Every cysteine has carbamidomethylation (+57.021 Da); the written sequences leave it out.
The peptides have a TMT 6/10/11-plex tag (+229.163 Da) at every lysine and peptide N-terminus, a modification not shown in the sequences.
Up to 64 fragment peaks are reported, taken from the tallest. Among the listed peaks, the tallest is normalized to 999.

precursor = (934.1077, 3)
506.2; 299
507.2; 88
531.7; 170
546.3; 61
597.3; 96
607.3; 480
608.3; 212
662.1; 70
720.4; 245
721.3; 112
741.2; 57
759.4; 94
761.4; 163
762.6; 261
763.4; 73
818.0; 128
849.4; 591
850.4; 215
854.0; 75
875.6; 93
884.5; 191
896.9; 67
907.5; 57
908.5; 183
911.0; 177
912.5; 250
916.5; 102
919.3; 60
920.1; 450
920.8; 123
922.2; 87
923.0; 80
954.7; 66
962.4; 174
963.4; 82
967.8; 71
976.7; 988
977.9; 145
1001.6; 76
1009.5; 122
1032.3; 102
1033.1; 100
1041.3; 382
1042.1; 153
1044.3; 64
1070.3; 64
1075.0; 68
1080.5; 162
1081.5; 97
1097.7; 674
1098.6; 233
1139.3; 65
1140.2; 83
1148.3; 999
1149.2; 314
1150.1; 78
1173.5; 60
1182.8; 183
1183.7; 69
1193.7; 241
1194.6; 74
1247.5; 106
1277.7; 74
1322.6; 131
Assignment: ACNSVFTALENSEDAIEITSEDR
Match probability: 0.99
Next best: nothing close
Modifications: only the fixed ones | Formula: C113[13C]4H187N30[15N]O46S | Precursor mass error: -2.1 ppm | Explained intensity: 71% | Protein match: High affinity cAMP-specific and IBMX-insensitive 3',5'-cyclic phosphodiesterase 8A (PDE8A, O60658) | Protein's organism: Homo sapiens | Precursor neutral mass: 2799.301 Da | Order taken from the database: A1-V5, N11-S12, E13-D14, S20-R23
Annotation:
506.2; 299 "y4"
507.2; 88 "y4 iso1"
531.7; 170 "?"
546.3; 61 "?"
597.3; 96 "?"
607.3; 480 "y5"
608.3; 212 "y5 iso1"
662.1; 70 "?"
720.4; 245 "y6"
721.3; 112 "y6 iso1"
741.2; 57 "?"
759.4; 94 "?"
761.4; 163 "b5"
762.6; 261 "b12++"
763.4; 73 "?"
818.0; 128 "b13-H2O++"
849.4; 591 "y7"
850.4; 215 "y7 iso1"
854.0; 75 "?"
875.6; 93 "b14-H2O++"
884.5; 191 "b14++"
896.9; 67 "?"
907.5; 57 "?"
908.5; 183 "b6"
911.0; 177 "b15-H2O++"
912.5; 250 "?"
916.5; 102 "?"
919.3; 60 "?"
920.1; 450 "b15++"
920.8; 123 "?"
922.2; 87 "?"
923.0; 80 "?"
954.7; 66 "?"
962.4; 174 "y8"
963.4; 82 "y8 iso1"
967.8; 71 "?"
976.7; 988 "b16++"
977.9; 145 "?"
1001.6; 76 "?"
1009.5; 122 "b7"
1032.3; 102 "?"
1033.1; 100 "?"
1041.3; 382 "b17++"
1042.1; 153 "?"
1044.3; 64 "?"
1070.3; 64 "?"
1075.0; 68 "?"
1080.5; 162 "b8"
1081.5; 97 "b8 iso1"
1097.7; 674 "b18++"
1098.6; 233 "?"
1139.3; 65 "b19-H2O++"
1140.2; 83 "?"
1148.3; 999 "b19++"
1149.2; 314 "?"
1150.1; 78 "?"
1173.5; 60 "?"
1182.8; 183 "b20-H2O++"
1183.7; 69 "?"
1193.7; 241 "b9"
1194.6; 74 "b9 iso1"
1247.5; 106 "?"
1277.7; 74 "y11"
1322.6; 131 "b10"

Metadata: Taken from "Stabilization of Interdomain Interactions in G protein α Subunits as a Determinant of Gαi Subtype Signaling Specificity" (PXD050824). This sample is of Homo sapiens origin. The proteins were cleaved with trypsin. Which instrument and fragmentation? Orbitrap Fusion and CID. The fragment scans are low resolution (about ±0.5 m/z).